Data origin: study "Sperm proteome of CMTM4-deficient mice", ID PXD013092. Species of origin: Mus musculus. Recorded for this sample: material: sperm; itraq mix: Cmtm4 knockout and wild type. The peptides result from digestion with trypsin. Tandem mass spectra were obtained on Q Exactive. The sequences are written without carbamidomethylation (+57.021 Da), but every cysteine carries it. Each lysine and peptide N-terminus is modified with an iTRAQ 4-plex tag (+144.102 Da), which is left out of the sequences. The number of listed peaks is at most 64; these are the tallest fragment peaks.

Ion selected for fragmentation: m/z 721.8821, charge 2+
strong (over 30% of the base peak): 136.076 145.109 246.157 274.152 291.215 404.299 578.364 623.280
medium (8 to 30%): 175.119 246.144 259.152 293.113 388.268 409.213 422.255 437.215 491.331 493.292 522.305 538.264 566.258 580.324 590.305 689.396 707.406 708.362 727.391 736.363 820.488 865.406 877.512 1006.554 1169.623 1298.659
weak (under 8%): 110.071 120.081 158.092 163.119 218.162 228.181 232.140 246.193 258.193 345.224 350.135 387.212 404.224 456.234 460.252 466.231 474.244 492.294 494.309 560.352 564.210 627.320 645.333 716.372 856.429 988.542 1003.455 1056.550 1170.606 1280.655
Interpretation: EYEGLESSLK
Assignment confidence: 0.99
Calculated mass: 1441.7544 Da
Mass error: -3.3 ppm
Bonds covered: 9 of 9
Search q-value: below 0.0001
Organism: Mus musculus
Measured neutral mass: 1441.750 Da
Order not shown by the fragments: none
Labelled peaks: [(136.076, "Y immonium"), (145.109, "intact tag"), (246.157, "a1"), (274.152, "b1"), (291.215, "y1"), (293.113, "internal YE"), (350.135, "internal YEG"), (404.299, "y2"), (437.215, "b2"), (491.331, "y3"), (538.264, "a3"), (560.352, "y4-H2O"), (566.258, "b3"), (578.364, "y4"), (623.280, "b4"), (689.396, "y5-H2O"), (707.406, "y5"), (736.363, "b5"), (820.488, "y6"), (865.406, "b6"), (877.512, "y7"), (988.542, "y8-H2O"), (1006.554, "y8"), (1169.623, "y9")]